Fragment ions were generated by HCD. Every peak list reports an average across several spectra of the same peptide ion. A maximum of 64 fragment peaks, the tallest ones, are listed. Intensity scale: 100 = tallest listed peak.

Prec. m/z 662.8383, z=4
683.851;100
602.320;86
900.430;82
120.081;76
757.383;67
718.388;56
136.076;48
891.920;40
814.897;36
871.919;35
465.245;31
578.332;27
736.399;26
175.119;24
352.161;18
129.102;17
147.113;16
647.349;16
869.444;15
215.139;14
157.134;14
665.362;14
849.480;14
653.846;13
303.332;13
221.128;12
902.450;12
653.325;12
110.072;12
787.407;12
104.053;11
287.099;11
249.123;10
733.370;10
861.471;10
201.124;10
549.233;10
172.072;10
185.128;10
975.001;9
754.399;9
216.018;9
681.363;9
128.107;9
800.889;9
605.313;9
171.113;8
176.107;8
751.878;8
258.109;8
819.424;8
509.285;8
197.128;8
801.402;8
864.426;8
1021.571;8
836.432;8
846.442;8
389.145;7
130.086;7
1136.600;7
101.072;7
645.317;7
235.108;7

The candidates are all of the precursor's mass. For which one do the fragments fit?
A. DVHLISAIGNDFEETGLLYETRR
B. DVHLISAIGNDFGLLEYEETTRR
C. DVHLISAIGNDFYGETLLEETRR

C, peptide DVHLISAIGNDFYGETLLEETRR. Matched b and y fragment ions: 12 for A, 12 for B and 14 for C.

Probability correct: 99%
Fragment ions: [(110.07, "H immonium"), (120.08, "F immonium"), (136.08, "Y immonium"), (157.13, "int AI-CO"), (171.11, "int IG"), (172.07, "int GN"), (175.12, "y1"), (185.13, "int AI"), (197.13, "int TL-H2O"), (201.12, "int IS"), (215.14, "int TL"), (287.10, "int GND"), (352.16, "b3"), (465.25, "b4"), (509.29, "y8++"), (578.33, "b5"), (602.32, "y10++"), (647.35, "b6-H2O"), (665.36, "b6"), (683.85, "y11++"), (718.39, "b7-H2O"), (736.40, "b7"), (757.38, "y12++"), (814.90, "y13++"), (849.48, "b8"), (871.92, "y14++"), (891.92, "y15-NH3++"), (900.43, "y15++")]